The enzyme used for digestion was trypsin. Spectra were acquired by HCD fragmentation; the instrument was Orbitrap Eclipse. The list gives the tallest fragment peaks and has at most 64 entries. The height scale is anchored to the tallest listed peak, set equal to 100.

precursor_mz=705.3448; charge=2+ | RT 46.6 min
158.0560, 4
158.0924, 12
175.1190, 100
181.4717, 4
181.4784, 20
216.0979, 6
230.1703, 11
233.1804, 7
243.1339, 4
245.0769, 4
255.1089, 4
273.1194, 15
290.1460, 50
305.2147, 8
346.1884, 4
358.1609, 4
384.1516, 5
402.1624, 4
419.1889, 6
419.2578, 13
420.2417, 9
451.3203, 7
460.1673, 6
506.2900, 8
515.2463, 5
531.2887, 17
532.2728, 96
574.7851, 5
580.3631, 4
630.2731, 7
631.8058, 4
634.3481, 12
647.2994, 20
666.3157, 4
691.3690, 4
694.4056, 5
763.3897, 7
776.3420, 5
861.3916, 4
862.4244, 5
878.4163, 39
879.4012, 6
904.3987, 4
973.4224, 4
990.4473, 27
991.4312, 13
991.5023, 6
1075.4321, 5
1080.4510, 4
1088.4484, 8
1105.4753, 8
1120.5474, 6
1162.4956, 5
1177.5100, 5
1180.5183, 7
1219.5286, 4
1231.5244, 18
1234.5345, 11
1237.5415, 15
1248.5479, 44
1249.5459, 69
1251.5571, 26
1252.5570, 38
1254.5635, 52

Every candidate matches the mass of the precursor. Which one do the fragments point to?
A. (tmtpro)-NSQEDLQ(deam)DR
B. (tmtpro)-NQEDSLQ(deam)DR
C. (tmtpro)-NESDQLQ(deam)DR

Option: A; peptide: (tmtpro)-NSQEDLQ(deam)DR.

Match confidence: almost certain, 99%
What each peak is:
* 158.0924 = y(1)-NH3
* 175.1190 = y(1)
* 216.0979 = int(SQ)
* 243.1339 = int(LQ(deam))
* 245.0769 = int(ED)
* 273.1194 = y(2)-NH3
* 290.1460 = y(2)
* 305.2147 = whole tag
* 358.1609 = int(EDL)
* 402.1624 = y(3)-NH3
* 419.1889 = y(3)
* 419.2578 = b(1)
* 460.1673 = int(SQED)
* 506.2900 = b(2)
* 515.2463 = y(4)-NH3
* 532.2728 = y(4)
* 630.2731 = y(5)-NH3
* 634.3481 = b(3)
* 647.2994 = y(5)
* 763.3897 = b(4)
* 776.3420 = y(6)
* 861.3916 = b(5)-NH3
* 878.4163 = b(5)
* 904.3987 = y(7)
* 973.4224 = y(8)-H2O
* 991.4312 = y(8)
* 991.5023 = b(6)
* 1120.5474 = b(7)